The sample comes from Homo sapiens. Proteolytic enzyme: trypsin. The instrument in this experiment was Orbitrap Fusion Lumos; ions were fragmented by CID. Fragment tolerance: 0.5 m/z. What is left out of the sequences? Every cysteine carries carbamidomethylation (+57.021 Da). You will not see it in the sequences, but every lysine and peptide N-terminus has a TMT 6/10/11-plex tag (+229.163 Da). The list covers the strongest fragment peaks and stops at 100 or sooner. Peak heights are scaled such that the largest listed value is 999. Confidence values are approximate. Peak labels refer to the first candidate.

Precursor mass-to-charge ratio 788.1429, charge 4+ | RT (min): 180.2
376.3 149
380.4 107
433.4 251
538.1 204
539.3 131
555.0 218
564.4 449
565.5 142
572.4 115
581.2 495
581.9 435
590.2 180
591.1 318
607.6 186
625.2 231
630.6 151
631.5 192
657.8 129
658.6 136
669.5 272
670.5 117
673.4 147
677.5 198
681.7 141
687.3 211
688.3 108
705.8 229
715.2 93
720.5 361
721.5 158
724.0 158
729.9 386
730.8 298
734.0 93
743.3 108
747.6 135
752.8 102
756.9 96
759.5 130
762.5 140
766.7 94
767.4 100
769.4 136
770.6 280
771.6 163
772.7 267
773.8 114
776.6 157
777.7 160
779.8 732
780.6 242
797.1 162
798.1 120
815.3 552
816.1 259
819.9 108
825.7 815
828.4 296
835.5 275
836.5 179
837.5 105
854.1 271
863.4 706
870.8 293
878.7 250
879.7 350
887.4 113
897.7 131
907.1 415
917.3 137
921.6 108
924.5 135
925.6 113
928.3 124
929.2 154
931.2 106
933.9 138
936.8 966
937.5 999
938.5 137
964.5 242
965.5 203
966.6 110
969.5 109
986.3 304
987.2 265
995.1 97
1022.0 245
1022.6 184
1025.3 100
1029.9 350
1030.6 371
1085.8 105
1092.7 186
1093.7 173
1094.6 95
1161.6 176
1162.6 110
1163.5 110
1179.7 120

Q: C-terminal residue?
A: Lysine, i.e. K.

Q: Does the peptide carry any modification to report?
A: Negative.

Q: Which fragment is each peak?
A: y1 at 376.3; y2 at 433.4; y3 at 564.4; y4 at 677.5; y11(2+) at 779.8; y12(2+) at 815.3; y15(2+) at 986.3; y16(2+) at 1029.9; b4 at 720.5; b5 at 835.5; b6 at 964.5; b7 at 1092.7; b12(2+) at 797.1; y14(2+) or y22(3+) at 936.8; b8 or b18(2+) at 1179.7; y3 isotope at 565.5; b4 isotope at 721.5; b5 isotope at 836.5

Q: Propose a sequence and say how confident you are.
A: ITFEDEQSVDQAVNMHFHDIMGK 99%